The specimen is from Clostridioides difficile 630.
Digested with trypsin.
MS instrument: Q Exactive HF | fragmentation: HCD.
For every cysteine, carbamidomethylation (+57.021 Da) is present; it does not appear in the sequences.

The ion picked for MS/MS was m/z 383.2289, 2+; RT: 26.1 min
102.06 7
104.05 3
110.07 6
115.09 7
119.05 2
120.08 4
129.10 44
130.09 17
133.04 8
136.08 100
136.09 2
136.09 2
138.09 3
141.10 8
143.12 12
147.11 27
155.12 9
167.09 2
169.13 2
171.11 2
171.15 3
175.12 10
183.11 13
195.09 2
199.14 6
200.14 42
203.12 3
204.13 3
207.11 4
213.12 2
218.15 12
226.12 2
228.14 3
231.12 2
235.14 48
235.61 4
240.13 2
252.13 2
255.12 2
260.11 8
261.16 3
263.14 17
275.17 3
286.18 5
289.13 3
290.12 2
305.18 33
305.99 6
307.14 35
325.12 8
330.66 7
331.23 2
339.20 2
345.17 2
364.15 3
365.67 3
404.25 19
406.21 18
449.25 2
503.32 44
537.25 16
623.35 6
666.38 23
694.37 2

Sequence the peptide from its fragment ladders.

Precursor at m/z 383.2289 and 2+, hence neutral mass 764.443 Da.

y series, C-terminal end first, starting from the mass of water plus a proton (19.018):
y1 147.11: +128.09 = K
y2 218.15: +71.04 = A
y3 305.18: +87.03 = S
y4 404.25: +99.07 = V
y5 503.32: +99.07 = V
y6 666.38: +163.06 = Y
Final y -> MH+: 99.07 = V

The matched peptide is VYVVSAK, calculated mass 764.443 Da.

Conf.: 0.99
Labelled peaks:
immonium Y	136.08
a2	235.14
y5	503.32
y1-H2O	129.10
y2-H2O	200.14
y3	305.18
y1	147.11
y6	666.38
y4	404.25
y1-NH3	130.09
b2	263.14
y2	218.15
int(VV)	199.14
int(VVS)	286.18
int(VV-CO)	171.15